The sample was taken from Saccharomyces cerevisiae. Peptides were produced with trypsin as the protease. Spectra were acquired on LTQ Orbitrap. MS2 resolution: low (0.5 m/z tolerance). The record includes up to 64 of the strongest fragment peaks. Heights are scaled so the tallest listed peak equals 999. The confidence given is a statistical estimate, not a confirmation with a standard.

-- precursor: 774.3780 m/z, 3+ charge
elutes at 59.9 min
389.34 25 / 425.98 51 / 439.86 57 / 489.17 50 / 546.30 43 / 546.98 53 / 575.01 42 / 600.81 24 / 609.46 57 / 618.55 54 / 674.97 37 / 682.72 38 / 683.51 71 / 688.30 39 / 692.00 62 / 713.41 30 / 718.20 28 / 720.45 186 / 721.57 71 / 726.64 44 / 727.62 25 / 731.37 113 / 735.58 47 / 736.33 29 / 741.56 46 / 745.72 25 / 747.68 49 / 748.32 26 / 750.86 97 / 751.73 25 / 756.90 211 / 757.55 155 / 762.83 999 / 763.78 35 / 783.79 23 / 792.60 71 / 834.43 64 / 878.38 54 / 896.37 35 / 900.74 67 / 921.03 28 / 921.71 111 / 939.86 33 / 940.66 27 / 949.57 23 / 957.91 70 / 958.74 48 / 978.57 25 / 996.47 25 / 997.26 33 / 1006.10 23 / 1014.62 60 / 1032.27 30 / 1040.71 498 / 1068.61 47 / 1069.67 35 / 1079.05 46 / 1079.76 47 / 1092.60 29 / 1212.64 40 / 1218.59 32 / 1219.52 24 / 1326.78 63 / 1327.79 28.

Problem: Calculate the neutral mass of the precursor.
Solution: 2320.112 Da, calculated as (m/z − 1.00728) × 3.

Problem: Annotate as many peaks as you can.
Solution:
720.45 y6
834.43 y7 +N
921.71 y8 +S
1068.61 y9 +F
1212.64 y11 +GS
1326.78 y12 +N
713.41 y13^2+ +V
997.26 y18^2+
1040.71 y19^2+ +S
731.37 a7
721.57 y6 13C
1069.67 y9 13C
1327.79 y12 13C

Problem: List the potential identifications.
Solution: QISNSNDHVNGSFSNPLDIEK(+6)
P(correct): 0.99